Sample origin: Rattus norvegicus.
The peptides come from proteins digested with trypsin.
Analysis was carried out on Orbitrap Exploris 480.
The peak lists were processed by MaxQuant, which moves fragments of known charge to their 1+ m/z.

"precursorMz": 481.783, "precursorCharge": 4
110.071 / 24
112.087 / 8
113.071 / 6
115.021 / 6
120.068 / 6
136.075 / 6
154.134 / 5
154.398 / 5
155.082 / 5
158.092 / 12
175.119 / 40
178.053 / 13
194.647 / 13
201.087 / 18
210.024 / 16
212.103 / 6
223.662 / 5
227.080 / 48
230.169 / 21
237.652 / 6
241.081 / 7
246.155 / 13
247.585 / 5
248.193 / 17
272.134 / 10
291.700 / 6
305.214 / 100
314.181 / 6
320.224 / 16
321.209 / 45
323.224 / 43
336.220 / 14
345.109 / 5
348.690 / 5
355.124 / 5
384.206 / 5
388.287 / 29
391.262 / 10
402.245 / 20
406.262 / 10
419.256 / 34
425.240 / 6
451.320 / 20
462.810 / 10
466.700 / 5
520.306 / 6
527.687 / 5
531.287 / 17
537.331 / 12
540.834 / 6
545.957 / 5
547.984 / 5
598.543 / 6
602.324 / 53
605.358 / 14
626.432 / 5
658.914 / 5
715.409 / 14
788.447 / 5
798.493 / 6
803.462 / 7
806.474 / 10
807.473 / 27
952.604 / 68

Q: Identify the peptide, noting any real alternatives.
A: (+304.21)-NTK(+304.21)QEIAEINR
Estimated confidence: very strong, 99%
Other candidates: n/a

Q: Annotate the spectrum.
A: immonium R-NH3 = 112.087, y(1)-NH3 = 158.092, y(1) = 175.119, y(2)-NH3 = 272.134, intact tag = 305.214, a(1) = 391.262, y(3) = 402.245, b(1) = 419.256, b(2) = 520.306, y(4) = 531.287, b(4)²⁺ = 540.834, y(5) = 602.324, b(5)²⁺ = 605.358, y(6) = 715.409, b(3) = 952.604

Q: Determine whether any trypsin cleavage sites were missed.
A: Uncut after K3; total 1.

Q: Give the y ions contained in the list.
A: y1, y3, y4, y5 and y6.

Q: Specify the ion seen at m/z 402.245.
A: The peak at m/z 402.245 is assigned to y(3), which represents the last 3 residues (INR), charge 1+.

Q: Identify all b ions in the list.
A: b1, b2, b3, b4 and b5.